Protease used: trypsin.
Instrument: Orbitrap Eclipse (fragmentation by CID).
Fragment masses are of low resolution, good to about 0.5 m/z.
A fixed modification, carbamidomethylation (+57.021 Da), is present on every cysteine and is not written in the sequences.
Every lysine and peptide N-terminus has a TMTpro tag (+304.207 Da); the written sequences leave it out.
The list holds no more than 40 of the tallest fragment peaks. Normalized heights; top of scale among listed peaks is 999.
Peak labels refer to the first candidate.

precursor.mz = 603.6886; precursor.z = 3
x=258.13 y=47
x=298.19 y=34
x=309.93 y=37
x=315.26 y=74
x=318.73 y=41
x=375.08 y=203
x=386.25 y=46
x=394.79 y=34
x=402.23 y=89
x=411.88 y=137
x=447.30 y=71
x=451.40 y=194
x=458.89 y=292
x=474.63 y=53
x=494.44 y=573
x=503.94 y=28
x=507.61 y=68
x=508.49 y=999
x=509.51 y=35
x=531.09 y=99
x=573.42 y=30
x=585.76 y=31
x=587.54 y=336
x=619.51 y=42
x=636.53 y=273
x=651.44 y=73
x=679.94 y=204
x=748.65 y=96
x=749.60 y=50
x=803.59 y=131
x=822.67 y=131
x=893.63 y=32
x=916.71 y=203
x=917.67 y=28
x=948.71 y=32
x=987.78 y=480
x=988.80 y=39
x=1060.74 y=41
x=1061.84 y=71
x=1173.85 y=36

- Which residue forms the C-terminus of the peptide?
  The residue is lysine (K).

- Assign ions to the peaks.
  y(1) +K (451.40); y(2) +G (508.49); y(3) +Q (636.53); y(4) +W (822.67); y(4)^2 (411.88); y(5) +A (893.63); y(5)^2 (447.30); y(6)^2 +I (503.94); b(5) (803.59); b(5)^2 (402.23); b(6) +I (916.71); b(6)^2 (458.89); b(7) +A (987.78); b(7)^2 (494.44); b(8) +W (1173.85); b(8)^2 (587.54); b(9)^2 +Q (651.44); y(3)-17 (619.51); y(7)-17 (1060.74); y(7)-17^2 (531.09); b(10)^2 or y(10)-18^2 (679.94); y(2) isotope (509.51); b(6) isotope (917.67); b(7) isotope (988.80)

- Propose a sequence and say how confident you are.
  QLDAAIAWQGK (very strong, 99%)

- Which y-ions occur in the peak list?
  y1, y2, y3, y4, y5 and y6.

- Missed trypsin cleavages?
  Count: 0.

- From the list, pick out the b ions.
  b5, b6, b7, b8 and b9.

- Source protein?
  Protein misato homolog 1 (MSTO1, Q9BUK6), residues 90 to 100.